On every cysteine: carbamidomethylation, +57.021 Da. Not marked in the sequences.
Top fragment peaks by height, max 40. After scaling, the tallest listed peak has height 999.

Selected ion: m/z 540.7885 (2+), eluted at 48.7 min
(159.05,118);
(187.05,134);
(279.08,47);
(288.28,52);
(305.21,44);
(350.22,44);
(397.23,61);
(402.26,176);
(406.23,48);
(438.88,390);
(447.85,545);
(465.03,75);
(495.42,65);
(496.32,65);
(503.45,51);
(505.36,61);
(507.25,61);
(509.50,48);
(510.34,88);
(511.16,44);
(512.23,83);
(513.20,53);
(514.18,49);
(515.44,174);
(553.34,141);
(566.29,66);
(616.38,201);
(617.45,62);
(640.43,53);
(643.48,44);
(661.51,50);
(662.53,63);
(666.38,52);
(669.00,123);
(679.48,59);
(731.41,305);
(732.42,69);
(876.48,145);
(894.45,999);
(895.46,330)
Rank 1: SVYDTLNLR
Confidence: firm
Mods: none; Calculated monoisotopic mass: 1079.5611 Da; Error: +1.2 ppm; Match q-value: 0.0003; Source protein: Putative calcium channel protein (TCDM_04064, V5B283); Taxon: Trypanosoma cruzi; Neutral mass: 1079.562 Da; Order taken from the database: S1-V2, L8-R9
Annotation: a2 159.05; b2 187.05; y2 288.28; b3 350.22; y3 402.26; y7-H2O 2+ 438.88; y7 2+ 447.85; y4 515.44; b5 566.29; y5 616.38; y5 isotope 617.45; b6 679.48; y6 731.41; y6 isotope 732.42; y7-H2O 876.48; y7 894.45; y7 isotope 895.46

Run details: The sample under study is from Trypanosoma cruzi Dm28c. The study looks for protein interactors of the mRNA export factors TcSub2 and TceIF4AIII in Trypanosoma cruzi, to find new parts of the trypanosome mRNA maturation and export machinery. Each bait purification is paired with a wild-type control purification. Sample details: strain: Dm28c; genotype: wild type. The proteins had been digested by trypsin. Data acquired on LTQ Orbitrap XL ETD. MS2 resolution: low (0.5 m/z tolerance).